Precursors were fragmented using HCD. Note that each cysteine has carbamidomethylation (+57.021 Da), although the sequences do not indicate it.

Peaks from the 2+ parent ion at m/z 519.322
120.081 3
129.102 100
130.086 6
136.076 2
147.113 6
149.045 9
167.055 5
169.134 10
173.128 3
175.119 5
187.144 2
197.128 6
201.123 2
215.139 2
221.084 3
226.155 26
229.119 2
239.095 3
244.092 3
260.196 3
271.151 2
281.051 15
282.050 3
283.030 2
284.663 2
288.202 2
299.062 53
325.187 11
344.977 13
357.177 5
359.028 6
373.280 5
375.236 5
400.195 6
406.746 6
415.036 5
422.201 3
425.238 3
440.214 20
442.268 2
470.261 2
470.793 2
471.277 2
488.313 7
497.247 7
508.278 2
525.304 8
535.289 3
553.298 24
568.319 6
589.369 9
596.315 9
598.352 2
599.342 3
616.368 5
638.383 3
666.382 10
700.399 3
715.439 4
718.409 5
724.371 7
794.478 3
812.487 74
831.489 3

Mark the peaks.
| m/z | ion |
|---|---|
| 147.11 | y1 |
| 260.20 | y2 |
| 373.28 | y3 |
| 488.31 | y4 |
| 616.37 | y5 |
| 715.44 | y6 |
| 812.49 | y7 |
| 406.75 | y7^2 |
| 470.79 | y8^2 |
| 226.16 | b2 |
| 129.10 | y1-H2O |
| 130.09 | y1-NH3 |
| 471.28 | y4-NH3 |
| 598.35 | y5-H2O |
| 599.34 | y5-NH3 |
| 794.48 | y7-H2O |
| 325.19 | int PVQ |
| 357.18 | int QDL |
| 440.21 | int PVQD |
| 470.26 | int QDLI |
| 553.30 | int PVQDL |
| 666.38 | int PVQDLI |

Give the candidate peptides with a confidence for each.
PKPVQDLIK (confidence 0.99)

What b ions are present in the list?
b2.